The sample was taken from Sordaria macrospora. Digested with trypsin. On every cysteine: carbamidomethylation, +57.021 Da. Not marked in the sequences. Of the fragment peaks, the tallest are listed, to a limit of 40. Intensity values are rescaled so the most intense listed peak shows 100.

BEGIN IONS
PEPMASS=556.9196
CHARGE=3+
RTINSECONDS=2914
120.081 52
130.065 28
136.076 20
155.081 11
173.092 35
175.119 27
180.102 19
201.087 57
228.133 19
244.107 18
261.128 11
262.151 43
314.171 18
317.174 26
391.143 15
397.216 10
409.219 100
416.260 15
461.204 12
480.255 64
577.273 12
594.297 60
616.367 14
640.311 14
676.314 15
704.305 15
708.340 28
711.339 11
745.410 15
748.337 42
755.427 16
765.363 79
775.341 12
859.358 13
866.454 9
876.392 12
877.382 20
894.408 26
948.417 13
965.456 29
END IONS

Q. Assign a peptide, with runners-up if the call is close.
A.
* AELM[+15.9949]GWAEGNNAFSR (0.99)

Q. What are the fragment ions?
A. {"y(3)": 409.219, "y(7)": 765.363, "y(4)": 480.255, "y(5)": 594.297, "b(2)": 201.087, "F immonium": 120.081, "y(2)": 262.151, "y(7)-NH3": 748.337, "a(2)": 173.092, "y(6)": 708.340, "y(1)": 175.119, "y(8)": 894.408, "y(8)-NH3": 877.382, "int. GW": 244.107, "b(3)": 314.171, "a(6)": 676.314, "b(6)": 704.305, "int. M[+15.9949]GW": 391.143, "b(6)-CH4SO": 640.311, "y(9)-NH3": 948.417, "b(4)": 461.204, "y(5)-NH3": 577.273, "b(7)": 775.341, "y(8)-H2O": 876.392, "int. LM[+15.9949]": 261.128}

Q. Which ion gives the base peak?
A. The peak at m/z 409.219 is y(3): the last 3 residues (FSR), charge 1+.